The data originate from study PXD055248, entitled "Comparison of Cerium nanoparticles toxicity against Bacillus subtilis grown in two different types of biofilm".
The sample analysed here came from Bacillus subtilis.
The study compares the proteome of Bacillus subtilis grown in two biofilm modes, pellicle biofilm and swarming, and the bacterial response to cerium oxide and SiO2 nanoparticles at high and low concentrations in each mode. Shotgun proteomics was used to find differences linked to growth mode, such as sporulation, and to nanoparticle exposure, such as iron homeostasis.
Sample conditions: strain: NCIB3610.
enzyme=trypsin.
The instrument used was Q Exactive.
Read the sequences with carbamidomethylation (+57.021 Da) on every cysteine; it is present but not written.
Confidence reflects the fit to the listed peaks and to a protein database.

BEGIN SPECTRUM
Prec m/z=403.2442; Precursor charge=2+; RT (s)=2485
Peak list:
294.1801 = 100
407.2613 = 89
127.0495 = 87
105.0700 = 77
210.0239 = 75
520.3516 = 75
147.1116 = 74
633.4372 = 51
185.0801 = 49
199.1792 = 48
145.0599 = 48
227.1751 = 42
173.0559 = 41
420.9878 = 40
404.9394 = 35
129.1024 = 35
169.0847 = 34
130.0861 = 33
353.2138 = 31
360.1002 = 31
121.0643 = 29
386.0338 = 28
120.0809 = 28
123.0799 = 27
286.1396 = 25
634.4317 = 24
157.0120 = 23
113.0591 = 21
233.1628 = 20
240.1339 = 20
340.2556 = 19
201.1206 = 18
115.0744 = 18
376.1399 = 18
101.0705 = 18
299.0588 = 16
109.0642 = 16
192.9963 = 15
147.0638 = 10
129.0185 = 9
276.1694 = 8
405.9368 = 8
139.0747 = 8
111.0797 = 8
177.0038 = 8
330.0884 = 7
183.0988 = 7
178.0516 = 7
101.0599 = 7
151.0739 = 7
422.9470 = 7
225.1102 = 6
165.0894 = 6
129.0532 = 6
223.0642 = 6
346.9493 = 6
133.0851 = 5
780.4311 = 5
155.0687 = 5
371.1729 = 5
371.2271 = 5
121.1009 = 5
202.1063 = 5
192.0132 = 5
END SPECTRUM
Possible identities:
- GDLILFK (prob. 0.98)
Error: -0.9 ppm | Cleavages seen: 5 of 6 | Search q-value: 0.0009 | Protein match: UDP-N-acetylmuramoyl-tripeptide--D-alanyl-D-alanine ligase (murF, P96613)
Peaks accounted for: imm. F = 120.0809; y1-H2O = 129.1024; y1-NH3 = 130.0861; a2 = 145.0599; y1 = 147.1116; b2 = 173.0559; y2-H2O = 276.1694; b3 = 286.1396; y2 = 294.1801; y3 = 407.2613; y4 = 520.3516; y5 = 633.4372